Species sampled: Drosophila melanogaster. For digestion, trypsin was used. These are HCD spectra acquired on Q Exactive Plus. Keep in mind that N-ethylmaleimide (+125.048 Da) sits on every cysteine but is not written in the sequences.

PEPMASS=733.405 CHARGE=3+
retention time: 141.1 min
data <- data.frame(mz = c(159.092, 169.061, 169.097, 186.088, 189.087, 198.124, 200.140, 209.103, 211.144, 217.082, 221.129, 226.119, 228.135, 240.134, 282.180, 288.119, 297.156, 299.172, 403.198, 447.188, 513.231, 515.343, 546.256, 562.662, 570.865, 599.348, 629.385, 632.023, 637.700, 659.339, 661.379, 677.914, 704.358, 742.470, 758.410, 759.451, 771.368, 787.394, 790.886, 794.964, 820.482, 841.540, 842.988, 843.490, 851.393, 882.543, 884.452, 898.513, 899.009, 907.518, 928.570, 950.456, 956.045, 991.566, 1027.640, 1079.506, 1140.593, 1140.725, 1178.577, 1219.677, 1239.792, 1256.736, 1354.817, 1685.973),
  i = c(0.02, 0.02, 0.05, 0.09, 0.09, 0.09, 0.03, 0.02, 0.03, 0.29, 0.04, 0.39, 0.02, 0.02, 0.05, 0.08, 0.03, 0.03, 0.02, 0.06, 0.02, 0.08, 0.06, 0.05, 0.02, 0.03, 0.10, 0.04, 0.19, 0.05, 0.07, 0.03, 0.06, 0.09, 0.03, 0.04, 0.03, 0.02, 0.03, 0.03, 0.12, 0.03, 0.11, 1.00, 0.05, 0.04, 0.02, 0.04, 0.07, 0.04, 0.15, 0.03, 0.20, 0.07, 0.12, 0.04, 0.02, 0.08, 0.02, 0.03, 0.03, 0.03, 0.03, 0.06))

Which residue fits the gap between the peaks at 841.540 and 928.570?
With a residue mass of 87.032, serine (S) matches the gap of 87.030.

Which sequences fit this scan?
- SEAPQPAYDVIVSVLNPK(+8.01)PR(+10.01), probability 99%

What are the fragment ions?
- y_2, 282.180
- y_4, 515.343
- y_5, 629.385
- y_6, 742.470
- y_7, 841.540
- y_8, 928.570
- y_9, 1027.640
- y_10, 1140.725
- y_10++, 570.865
- y_11, 1239.792
- y_12, 1354.817
- y_12++, 677.914
- y_13++, 759.451
- y_14++, 794.964
- y_15, 1685.973
- y_15++, 843.490
- y_16++, 907.518
- y_17++, 956.045
- y_17+++, 637.700
- y_18++, 991.566
- y_18+++, 661.379
- b_2, 217.082
- b_3, 288.119
- b_5, 513.231
- y_16-H2O++, 898.513
- y_16-NH3++, 899.009
- a_2, 189.087
- int AP, 169.097
- int PQ-CO, 198.124
- int LN-CO, 200.140
- int PQ, 226.119
- int LN, 228.135
- int APQ, 297.156
- int PAYD, 447.188
- int PAYDV, 546.256
- int PAYDVI, 659.339